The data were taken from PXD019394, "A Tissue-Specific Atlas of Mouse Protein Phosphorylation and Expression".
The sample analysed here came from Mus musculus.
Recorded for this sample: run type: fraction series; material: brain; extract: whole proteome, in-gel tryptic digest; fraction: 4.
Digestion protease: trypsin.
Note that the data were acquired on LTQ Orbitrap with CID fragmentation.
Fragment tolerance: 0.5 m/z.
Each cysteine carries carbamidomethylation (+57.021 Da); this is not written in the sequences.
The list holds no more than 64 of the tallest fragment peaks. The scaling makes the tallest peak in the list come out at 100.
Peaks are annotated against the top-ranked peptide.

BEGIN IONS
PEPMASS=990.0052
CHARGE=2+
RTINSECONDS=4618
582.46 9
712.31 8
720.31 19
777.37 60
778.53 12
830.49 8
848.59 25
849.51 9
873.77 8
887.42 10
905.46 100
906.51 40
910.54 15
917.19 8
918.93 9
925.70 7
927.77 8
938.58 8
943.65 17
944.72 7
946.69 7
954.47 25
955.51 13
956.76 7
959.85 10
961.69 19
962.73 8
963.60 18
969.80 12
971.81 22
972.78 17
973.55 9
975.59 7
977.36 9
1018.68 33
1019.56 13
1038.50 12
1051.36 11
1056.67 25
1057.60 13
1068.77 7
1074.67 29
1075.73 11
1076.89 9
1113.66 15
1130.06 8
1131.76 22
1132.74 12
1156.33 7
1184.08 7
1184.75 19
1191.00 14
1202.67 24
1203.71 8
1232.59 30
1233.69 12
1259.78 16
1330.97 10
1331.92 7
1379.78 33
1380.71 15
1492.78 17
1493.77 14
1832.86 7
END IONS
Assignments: y9 (905.46); y7 (777.37); y9 isotope (906.51); y10 (1018.68); y13 (1379.78); y12 (1232.59); b10 (1074.67); b10-H2O (1056.67); b8 or y8 (848.59); b12 (1202.67); b11 or y11 (1131.76); y6 (720.31); b12-H2O (1184.75); b9 (961.69); y14 (1492.78); b9-H2O (943.65); b13 (1259.78); b11-H2O or y11-H2O (1113.66); y13 isotope (1380.71); y14 isotope (1493.77); y10 isotope (1019.56); b10-H2O isotope (1057.60); y12 isotope (1233.69); y7 isotope (778.53); b10 isotope (1075.73); y9-H2O (887.42); b6-H2O (582.46); b12 isotope (1203.71); b9 isotope (962.73); y17-H2O++ (873.77); y18++ (946.69); b18 (1832.86)
Hits: {"SQTGIIFTLLGAGGEEEEK": "99%"}
Mass error: +3.2 ppm
Intensity explained: 67%
Bond coverage: 9 of 18
Neutral mass: 1977.996 Da